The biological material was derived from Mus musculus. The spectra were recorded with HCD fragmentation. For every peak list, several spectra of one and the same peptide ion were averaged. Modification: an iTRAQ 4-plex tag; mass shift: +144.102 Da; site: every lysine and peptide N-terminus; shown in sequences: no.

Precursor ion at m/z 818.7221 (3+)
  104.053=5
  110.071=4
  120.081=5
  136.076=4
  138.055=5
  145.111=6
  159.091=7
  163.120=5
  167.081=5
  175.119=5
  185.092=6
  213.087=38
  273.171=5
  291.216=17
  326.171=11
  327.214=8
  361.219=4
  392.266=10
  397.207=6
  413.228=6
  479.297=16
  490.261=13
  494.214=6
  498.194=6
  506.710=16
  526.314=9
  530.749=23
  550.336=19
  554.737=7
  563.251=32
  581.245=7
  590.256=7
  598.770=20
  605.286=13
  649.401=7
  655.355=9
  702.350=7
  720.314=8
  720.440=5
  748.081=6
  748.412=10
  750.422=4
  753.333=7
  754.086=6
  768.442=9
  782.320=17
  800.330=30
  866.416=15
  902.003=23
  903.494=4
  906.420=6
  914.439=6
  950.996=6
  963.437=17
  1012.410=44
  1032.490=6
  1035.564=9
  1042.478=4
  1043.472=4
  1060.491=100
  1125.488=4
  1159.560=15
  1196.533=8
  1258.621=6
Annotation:
y1 +R: 175.119
y3 +VS: 361.219
y4 +E: 490.261
y5 +D: 605.286
y6 +D: 720.314
y8 +SV: 906.420
y9 +G: 963.437
y10 +P: 1060.491
y10 2+: 530.749
y11 +V: 1159.560
y12 +V: 1258.621
b6: 800.330
b8 +PD: 1012.410
b9 +L: 1125.488
b10 +A: 1196.533
y10-H2O: 1042.478
y10-NH3: 1043.472
b2-H3PO4: 327.214
b3-H2O: 494.214
b4-H2O: 581.245
b6-H3PO4: 702.350
b6-H2O: 782.320
b8-H3PO4: 914.439
internal PD-CO: 185.092
internal PD: 213.087
internal PDL: 326.171
internal PDLA: 397.207
whole tag: 145.111
Best hit: S(ph)ISSSNPDLAVVPGSVDDEVSR (0.55) or SIS(ph)SSNPDLAVVPGSVDDEVSR (0.20) or SISS(ph)SNPDLAVVPGSVDDEVSR (0.20)
Source protein: Dedicator of cytokinesis protein 6 (Dock6, Q8VDR9) | Location: 878-899